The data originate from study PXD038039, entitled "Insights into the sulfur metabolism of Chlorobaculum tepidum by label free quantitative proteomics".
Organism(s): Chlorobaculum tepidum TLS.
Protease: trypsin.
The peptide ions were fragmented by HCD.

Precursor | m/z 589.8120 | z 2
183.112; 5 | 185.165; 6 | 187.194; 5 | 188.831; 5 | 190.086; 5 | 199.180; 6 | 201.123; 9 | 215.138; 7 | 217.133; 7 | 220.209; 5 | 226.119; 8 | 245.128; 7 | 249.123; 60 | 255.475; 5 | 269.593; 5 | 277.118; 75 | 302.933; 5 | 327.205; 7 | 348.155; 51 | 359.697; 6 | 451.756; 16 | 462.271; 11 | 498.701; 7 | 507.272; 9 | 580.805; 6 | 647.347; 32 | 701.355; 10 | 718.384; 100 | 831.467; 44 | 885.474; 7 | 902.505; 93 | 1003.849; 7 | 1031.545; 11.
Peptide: FEAIANETKR (99%)
Modified residues: none
Elemental formula: C51H83N15O17
Calculated mass: 1177.6091 Da
Share of listed intensity explained: 81%
Bond coverage: 5 of 9
Source protein: Serine hydroxymethyltransferase (glyA, Q8KC36)
Protein positions: 14-23
Measured neutral mass: 1177.609 Da
Termini: one end was not made by the enzyme
Order not fixed by the main ion series: N6-R10
Fragment annotation:
  249.123 a2
  277.118 b2
  348.155 b3
  359.697 y6^2
  451.756 y8^2
  507.272 y9-H2O^2
  580.805 prec-H2O^2
  647.347 y5
  701.355 y6-NH3
  718.384 y6
  831.467 y7
  885.474 y8-NH3
  902.505 y8
  1031.545 y9